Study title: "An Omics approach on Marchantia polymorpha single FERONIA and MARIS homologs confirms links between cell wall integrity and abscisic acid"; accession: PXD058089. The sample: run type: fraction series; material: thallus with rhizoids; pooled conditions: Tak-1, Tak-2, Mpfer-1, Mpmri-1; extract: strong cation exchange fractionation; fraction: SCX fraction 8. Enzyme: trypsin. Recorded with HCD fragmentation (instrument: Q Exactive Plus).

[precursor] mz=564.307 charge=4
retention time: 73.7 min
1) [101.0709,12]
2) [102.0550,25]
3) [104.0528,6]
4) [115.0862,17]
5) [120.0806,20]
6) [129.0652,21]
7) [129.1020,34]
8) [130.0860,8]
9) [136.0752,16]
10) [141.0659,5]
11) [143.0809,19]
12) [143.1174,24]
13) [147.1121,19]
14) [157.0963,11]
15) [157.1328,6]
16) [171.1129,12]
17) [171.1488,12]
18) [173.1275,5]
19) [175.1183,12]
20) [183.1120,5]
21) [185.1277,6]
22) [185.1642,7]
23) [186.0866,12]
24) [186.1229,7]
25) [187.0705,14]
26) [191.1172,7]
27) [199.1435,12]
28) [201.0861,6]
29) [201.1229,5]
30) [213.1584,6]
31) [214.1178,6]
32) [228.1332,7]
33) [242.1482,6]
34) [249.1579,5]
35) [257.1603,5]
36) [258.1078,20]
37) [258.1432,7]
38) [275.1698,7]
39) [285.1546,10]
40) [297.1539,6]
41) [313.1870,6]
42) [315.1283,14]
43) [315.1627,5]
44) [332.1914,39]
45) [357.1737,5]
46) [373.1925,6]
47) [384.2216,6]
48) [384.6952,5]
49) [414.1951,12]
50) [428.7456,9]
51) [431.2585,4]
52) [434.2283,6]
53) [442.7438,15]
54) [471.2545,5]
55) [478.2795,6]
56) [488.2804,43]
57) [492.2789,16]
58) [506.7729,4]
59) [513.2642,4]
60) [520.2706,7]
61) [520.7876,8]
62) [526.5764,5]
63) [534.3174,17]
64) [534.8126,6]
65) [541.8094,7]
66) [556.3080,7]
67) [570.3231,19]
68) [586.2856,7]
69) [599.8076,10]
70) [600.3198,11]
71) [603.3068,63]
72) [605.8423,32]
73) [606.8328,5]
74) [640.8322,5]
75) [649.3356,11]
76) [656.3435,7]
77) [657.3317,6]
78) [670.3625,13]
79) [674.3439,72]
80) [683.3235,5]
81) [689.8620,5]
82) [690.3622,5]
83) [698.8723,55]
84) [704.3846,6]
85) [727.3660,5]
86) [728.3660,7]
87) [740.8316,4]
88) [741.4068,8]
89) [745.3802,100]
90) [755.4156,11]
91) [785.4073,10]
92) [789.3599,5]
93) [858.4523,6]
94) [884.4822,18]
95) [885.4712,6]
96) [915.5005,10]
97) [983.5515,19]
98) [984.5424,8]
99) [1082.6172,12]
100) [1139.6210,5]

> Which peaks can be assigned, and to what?
745.3802 y8, 674.3439 y7, 603.3068 y6, 698.8723 b14^2+, 488.2804 y5, 332.1914 y3, 129.1020 b2^2+, 605.8423 b12^2+, 102.0550 immonium E, 143.1174 int VA-CO, 129.0652 int GA, 258.1078 int GAE, 570.3231 b11^2+, 147.1121 y1, 983.5515 b9, 143.0809 int AA, 884.4822 b8, 115.0862 int AA-CO, 492.2789 b9^2+, 442.7438 b8^2+, 187.0705 int EG, 315.1283 int GAEG, 670.3625 b13^2+, 171.1488 int VV-CO, 186.0866 int AN, 414.1951 int EVAN, 199.1435 int VV, 101.0709 immonium Q, 1082.6172 b10, 171.1129 int VA, 157.0963 int VG, 755.4156 b15^2+, 785.4073 b7, 285.1546 int VAN, 130.0860 y1-NH3, 258.1432 y2-NH3, 228.1332 int VGA, 586.2856 y6-NH3, 541.8094 b10^2+, 186.1229 int NV-CO, 275.1698 y2, 242.1482 int GIA, 185.1277 int IA, 434.2283 b8-NH3^2+, 373.1925 y8^2+, 214.1178 int NV, 313.1870 int NVV, 157.1328 int IA-CO, 201.0861 int AE, 384.2216 int VANV, 727.3660 y8-H2O, 357.1737 int VGAE, 471.2545 y5-NH3, 315.1627 y3-NH3, 384.6952 b7-NH3^2+, 690.3622 b14-NH3^2+, 689.8620 b14-H2O^2+, 257.1603 y2-H2O, 431.2585 y4

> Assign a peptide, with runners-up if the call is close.
KKDEVANVVVGAEGIAADGVGQK - 99%

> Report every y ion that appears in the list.
y1, y2, y3, y4, y5, y6, y7 and y8.

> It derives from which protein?
SWI/SNF complex subunit SWI3D (AXG93_3986s1110, A0A176VTG7), residues 776 to 798.